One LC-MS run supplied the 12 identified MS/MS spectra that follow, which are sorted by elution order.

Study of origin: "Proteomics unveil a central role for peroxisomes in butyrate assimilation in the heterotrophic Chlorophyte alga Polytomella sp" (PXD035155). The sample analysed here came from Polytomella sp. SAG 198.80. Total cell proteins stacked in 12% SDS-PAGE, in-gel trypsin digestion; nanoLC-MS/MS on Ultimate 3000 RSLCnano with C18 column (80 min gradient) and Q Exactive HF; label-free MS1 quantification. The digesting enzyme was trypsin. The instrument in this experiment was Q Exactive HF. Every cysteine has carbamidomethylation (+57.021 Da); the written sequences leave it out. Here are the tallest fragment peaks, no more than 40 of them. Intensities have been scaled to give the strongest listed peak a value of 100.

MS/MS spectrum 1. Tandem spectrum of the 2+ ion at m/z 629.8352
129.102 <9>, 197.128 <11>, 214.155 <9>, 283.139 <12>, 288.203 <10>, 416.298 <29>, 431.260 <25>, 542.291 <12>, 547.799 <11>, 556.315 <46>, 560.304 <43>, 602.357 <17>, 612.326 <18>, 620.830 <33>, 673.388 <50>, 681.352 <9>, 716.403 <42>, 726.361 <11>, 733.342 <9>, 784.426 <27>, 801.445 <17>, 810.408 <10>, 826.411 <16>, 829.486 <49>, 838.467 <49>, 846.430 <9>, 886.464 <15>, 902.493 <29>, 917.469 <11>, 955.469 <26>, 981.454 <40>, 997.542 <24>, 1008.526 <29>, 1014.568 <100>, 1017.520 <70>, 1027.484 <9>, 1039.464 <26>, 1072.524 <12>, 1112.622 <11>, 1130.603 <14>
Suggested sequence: QLDTQIEGGGLK, very high
Mods: none
Matched intensity: 39%
Backbone bonds with an ion: 7 of 11
Peaks accounted for: 129.102 y1-H2O; 214.155 a2; 431.260 y5; 542.291 y6-H2O; 560.304 y6; 620.830 precursor-H2O++; 673.388 y7; 681.352 b6-H2O; 784.426 y8-NH3; 801.445 y8; 902.493 y9; 981.454 b10-H2O; 1017.520 y10; 1130.603 y11

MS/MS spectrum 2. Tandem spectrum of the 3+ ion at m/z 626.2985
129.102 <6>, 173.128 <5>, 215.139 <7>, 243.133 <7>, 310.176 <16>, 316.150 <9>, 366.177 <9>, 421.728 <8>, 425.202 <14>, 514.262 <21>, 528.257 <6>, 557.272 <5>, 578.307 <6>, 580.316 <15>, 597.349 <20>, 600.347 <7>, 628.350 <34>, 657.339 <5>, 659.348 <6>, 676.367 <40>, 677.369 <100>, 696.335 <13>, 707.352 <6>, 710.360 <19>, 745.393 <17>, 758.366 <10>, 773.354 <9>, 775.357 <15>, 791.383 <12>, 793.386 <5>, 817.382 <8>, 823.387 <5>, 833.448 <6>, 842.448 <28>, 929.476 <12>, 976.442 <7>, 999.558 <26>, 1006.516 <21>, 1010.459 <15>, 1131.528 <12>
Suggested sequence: NPFAQSTSDSPANYHLK, high
Mods: none
Matched intensity: 16%
Backbone bonds with an ion: 4 of 16
Peaks accounted for: 129.102 y1-H2O; 421.728 y7++; 557.272 y10-H2O++; 657.339 y5-NH3; 745.393 y6; 842.448 y7; 929.476 y8; 1131.528 y10

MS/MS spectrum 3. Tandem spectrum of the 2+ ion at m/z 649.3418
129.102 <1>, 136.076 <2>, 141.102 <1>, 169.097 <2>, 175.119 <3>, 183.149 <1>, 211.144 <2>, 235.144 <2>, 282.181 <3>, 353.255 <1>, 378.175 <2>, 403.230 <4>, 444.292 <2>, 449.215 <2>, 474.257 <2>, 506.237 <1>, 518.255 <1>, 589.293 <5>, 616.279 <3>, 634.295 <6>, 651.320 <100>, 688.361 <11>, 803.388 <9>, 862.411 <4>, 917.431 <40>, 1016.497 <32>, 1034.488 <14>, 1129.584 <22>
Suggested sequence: APLVNDVADVER, very high
Mods: none
Matched intensity: 49%
Backbone bonds with an ion: 9 of 11
Peaks accounted for: 141.102 a2; 169.097 b2; 175.119 y1; 183.149 int(PL-CO); 211.144 int(PL); 282.181 b3; 403.230 y3; 518.255 y4; 589.293 y5; 688.361 y6; 803.388 y7; 917.431 y8; 1016.497 y9; 1129.584 y10

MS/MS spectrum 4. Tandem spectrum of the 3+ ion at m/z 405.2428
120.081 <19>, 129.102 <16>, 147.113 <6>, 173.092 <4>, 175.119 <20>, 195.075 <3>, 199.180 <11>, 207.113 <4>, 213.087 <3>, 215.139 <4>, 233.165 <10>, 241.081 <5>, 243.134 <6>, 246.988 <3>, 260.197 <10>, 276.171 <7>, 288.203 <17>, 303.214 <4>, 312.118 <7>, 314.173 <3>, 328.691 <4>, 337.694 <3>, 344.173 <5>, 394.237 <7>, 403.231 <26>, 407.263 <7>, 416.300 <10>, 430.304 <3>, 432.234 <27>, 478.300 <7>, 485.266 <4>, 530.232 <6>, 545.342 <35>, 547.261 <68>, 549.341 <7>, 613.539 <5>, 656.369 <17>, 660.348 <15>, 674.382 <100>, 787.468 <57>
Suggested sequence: ALEILELEKR, very high
Mods: none
Matched intensity: 45%
Backbone bonds with an ion: 6 of 9
Peaks accounted for: 175.119 y1; 215.139 int(LE-CO); 243.134 int(LE); 303.214 y2; 314.173 b3; 328.691 y5-H2O++; 337.694 y5++; 394.237 y6++; 545.342 y4; 656.369 y5-H2O; 674.382 y5; 787.468 y6

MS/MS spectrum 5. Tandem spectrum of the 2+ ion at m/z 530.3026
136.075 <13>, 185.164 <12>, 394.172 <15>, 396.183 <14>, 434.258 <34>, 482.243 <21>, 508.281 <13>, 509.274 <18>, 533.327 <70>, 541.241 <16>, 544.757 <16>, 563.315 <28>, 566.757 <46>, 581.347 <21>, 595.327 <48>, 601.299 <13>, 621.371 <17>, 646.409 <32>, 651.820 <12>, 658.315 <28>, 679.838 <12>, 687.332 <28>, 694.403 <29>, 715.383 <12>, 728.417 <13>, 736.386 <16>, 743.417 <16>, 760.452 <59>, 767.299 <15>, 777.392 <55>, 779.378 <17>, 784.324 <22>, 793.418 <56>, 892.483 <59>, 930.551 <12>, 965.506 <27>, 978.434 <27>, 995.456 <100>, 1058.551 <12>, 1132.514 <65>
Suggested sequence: EGLNIVSSLK, very high
Mods: none
Matched intensity: 21%
Backbone bonds with an ion: 5 of 9
Peaks accounted for: 396.183 b4-H2O; 434.258 y4; 509.274 b5-H2O; 533.327 y5; 646.409 y6; 760.452 y7; 930.551 y9

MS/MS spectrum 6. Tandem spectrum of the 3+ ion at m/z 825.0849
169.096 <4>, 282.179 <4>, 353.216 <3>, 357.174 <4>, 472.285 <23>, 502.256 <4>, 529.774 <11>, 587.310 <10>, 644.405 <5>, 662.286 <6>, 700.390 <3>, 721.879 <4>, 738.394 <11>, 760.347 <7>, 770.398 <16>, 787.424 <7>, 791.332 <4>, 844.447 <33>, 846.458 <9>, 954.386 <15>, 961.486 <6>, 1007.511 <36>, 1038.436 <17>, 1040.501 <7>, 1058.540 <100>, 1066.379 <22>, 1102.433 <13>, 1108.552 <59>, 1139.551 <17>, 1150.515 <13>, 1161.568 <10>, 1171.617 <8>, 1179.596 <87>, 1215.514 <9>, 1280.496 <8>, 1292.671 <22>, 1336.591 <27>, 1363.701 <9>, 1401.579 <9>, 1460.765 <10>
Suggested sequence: VPVIQETEGGEYLPDSDKIVER, high
Mods: none
Matched intensity: 23%
Backbone bonds with an ion: 6 of 21
Peaks accounted for: 529.774 y9++; 644.405 y5; 846.458 y7; 961.486 y8; 1058.540 y9; 1139.551 b11; 1171.617 y10

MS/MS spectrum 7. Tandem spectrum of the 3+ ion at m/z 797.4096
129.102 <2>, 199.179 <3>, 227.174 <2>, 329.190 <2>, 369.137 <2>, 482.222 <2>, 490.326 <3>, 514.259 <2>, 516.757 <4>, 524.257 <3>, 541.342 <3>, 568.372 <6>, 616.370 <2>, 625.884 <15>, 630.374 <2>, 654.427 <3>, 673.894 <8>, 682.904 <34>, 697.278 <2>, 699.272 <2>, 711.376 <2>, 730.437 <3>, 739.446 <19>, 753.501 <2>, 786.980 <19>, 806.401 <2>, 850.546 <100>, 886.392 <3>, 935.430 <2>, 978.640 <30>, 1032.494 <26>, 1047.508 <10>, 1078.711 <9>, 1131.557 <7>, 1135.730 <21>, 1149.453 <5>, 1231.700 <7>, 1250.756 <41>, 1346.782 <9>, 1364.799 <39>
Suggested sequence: M[+15.9949]KQLISSQDIVVPEACSIEVK, high
Mods: oxidation on M1
Matched intensity: 12%
Backbone bonds with an ion: 4 of 20
Peaks accounted for: 129.102 y1-H2O; 516.757 y9++; 524.257 b9++; 806.401 y7; 1032.494 y9; 1047.508 b9; 1131.557 y10

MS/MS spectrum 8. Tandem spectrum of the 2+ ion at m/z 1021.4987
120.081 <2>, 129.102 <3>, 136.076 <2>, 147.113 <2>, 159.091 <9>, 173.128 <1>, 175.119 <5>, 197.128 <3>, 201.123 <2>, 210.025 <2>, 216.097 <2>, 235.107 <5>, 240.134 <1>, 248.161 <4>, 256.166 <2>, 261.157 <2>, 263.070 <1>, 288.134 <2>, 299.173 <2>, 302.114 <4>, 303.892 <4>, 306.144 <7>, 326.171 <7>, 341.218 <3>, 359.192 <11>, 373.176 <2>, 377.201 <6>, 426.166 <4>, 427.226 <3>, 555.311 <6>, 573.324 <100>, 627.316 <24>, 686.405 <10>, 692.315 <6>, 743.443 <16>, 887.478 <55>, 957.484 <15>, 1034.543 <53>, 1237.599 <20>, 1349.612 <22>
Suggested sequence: VDWTGSTNFFGSGLPVETK, high
Mods: none
Matched intensity: 65%
Backbone bonds with an ion: 7 of 18
Peaks accounted for: 120.081 imm(F); 129.102 y1-H2O; 147.113 y1; 159.091 imm(W); 197.128 int(PV); 216.097 int(TN); 248.161 y2; 288.134 int(WT); 302.114 int(DW); 326.171 int(PVE); 359.192 y3-H2O; 377.201 y3; 555.311 y5-H2O; 573.324 y5; 686.405 y6; 887.478 y9; 1034.543 y10

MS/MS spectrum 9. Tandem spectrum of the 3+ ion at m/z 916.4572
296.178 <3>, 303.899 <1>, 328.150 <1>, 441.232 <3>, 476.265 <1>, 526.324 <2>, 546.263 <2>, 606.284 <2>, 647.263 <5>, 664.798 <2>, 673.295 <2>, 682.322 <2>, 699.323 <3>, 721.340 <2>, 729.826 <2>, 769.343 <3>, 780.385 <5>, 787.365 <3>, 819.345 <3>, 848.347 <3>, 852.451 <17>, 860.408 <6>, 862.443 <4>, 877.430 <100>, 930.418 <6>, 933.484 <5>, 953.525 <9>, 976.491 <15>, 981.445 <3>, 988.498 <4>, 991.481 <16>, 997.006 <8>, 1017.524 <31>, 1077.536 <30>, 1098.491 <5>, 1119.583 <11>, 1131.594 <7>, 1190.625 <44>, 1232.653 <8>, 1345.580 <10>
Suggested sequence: QIAEEQSGSSVNDLVLTVPSFWGQR, high
Mods: none
Matched intensity: 58%
Backbone bonds with an ion: 8 of 24
Peaks accounted for: 699.323 b6; 769.343 b7-NH3; 780.385 y6; 860.408 y7-NH3; 877.430 y7; 930.418 b9; 976.491 y8; 1077.536 y9; 1098.491 b11-H2O; 1190.625 y10; 1345.580 b13

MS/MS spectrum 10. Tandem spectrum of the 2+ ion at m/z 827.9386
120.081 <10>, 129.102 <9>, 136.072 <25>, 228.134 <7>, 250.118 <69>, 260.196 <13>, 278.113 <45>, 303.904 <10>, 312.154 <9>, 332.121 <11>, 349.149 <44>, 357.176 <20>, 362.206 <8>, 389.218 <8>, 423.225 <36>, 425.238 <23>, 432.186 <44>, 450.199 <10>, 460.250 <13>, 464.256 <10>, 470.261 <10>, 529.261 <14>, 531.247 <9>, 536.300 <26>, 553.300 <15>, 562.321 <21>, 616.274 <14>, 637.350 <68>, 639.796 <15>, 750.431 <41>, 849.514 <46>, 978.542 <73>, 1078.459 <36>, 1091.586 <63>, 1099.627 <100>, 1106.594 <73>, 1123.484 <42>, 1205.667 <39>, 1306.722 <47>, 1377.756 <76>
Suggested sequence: NYATVQEVITLFEK, very high
Mods: none
Matched intensity: 66%
Backbone bonds with an ion: 10 of 13
Peaks accounted for: 120.081 imm(F); 129.102 y1-H2O; 228.134 int(VQ); 250.118 a2; 278.113 b2; 332.121 b3-NH3; 349.149 b3; 357.176 int(VQE); 362.206 int(TLF); 423.225 y3; 432.186 b4-H2O; 450.199 b4; 470.261 int(QEVI); 531.247 b5-H2O; 536.300 y4; 637.350 y5; 750.431 y6; 849.514 y7; 978.542 y8; 1106.594 y9; 1205.667 y10; 1306.722 y11; 1377.756 y12

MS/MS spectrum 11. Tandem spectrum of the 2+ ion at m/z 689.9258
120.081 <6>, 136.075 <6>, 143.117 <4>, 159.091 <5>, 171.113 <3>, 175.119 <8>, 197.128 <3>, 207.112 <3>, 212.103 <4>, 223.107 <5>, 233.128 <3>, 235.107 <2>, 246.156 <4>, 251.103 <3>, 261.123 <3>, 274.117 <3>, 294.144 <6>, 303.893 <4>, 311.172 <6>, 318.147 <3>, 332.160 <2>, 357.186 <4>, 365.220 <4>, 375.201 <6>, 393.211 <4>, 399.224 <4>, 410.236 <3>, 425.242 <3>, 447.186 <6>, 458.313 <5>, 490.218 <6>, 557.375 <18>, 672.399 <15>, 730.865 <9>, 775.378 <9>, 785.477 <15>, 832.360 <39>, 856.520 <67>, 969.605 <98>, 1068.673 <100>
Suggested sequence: NPVVLALDAVLVR, very high
Mods: none
Matched intensity: 72%
Backbone bonds with an ion: 8 of 12
Peaks accounted for: 143.117 int(AV-CO); 171.113 int(AV); 175.119 y1; 197.128 int(PV); 212.103 b2; 294.144 b3-NH3; 311.172 b3; 393.211 b4-NH3; 399.224 int(LDAV); 410.236 b4; 557.375 y5; 672.399 y6; 785.477 y7; 856.520 y8; 969.605 y9; 1068.673 y10

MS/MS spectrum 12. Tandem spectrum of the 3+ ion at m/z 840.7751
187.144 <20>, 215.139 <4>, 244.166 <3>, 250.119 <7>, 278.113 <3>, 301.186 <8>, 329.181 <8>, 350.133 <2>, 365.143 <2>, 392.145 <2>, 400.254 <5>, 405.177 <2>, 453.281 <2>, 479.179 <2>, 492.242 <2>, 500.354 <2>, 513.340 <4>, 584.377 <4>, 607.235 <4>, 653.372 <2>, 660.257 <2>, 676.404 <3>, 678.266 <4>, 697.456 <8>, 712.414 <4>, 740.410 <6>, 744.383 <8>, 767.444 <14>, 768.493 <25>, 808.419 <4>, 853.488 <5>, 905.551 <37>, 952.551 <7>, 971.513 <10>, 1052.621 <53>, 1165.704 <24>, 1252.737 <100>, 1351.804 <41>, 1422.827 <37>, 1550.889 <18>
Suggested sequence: TINYSDFEQAVSLFHALAIVGPK, very high
Mods: none
Matched intensity: 90%
Backbone bonds with an ion: 18 of 22
Peaks accounted for: 187.144 a2; 215.139 b2; 244.166 y2; 250.119 int(NY-CO); 278.113 int(NY); 301.186 y3; 329.181 b3; 350.133 int(SDF); 365.143 int(NYS); 392.145 int(DFE); 400.254 y4; 405.177 int(FEQ); 453.281 y9++; 492.242 b4; 513.340 y5; 584.377 y6; 676.404 y13++; 697.456 y7; 767.444 y15-NH3++; 768.493 y8; 905.551 y9; 971.513 y18++; 1052.621 y10; 1165.704 y11; 1252.737 y12; 1351.804 y13; 1422.827 y14; 1550.889 y15